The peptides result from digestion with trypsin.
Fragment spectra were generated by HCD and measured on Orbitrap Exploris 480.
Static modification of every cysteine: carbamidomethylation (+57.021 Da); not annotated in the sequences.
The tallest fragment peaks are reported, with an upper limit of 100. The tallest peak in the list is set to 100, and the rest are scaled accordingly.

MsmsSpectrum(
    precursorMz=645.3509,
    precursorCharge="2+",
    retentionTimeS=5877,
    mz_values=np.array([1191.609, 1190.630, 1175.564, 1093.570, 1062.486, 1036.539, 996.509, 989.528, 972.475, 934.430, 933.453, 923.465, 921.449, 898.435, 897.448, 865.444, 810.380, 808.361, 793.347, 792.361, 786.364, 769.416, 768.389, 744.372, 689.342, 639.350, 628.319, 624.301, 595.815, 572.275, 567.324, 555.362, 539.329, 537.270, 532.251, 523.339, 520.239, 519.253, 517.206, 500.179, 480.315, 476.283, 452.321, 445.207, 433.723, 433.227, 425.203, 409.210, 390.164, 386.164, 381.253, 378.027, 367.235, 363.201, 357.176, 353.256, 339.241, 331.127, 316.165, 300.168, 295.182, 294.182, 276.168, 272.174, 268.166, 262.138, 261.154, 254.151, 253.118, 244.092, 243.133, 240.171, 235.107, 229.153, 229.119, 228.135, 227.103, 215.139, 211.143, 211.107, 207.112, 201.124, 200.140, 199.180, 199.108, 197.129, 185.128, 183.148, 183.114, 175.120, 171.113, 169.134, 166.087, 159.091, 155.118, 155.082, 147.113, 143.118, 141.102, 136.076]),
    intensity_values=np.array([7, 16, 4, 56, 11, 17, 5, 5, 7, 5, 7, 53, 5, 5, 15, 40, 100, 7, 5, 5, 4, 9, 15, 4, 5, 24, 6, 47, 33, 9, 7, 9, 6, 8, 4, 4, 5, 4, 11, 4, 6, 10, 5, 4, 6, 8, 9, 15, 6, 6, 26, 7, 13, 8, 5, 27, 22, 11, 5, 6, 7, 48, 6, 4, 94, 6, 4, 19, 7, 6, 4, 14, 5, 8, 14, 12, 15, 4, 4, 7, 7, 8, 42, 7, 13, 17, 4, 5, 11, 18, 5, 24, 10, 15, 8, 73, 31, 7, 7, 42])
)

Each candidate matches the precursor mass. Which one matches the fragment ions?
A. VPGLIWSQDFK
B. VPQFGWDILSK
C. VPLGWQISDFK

VPGLIWSQDFK (A). Matched b and y fragment ions: 15 for A, 5 for B and 10 for C.

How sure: high, 99%
Assignments: {"147.113": "y(1)", "159.091": "imm(W)", "169.134": "a(2)", "197.129": "b(2)", "254.151": "b(3)", "268.166": "int(PGL)", "294.182": "y(2)", "331.127": "int(SQD)", "339.241": "a(4)", "367.235": "b(4)", "381.253": "int(PGLI)", "409.210": "y(3)", "452.321": "a(5)", "480.315": "b(5)", "517.206": "int(WSQD)", "519.253": "y(4)-18", "520.239": "y(4)-17", "537.270": "y(4)", "595.815": "y(10)^2+", "624.301": "y(5)", "793.347": "y(6)-17", "810.380": "y(6)", "923.465": "y(7)", "996.509": "b(9)", "1093.570": "y(9)", "1190.630": "y(10)"}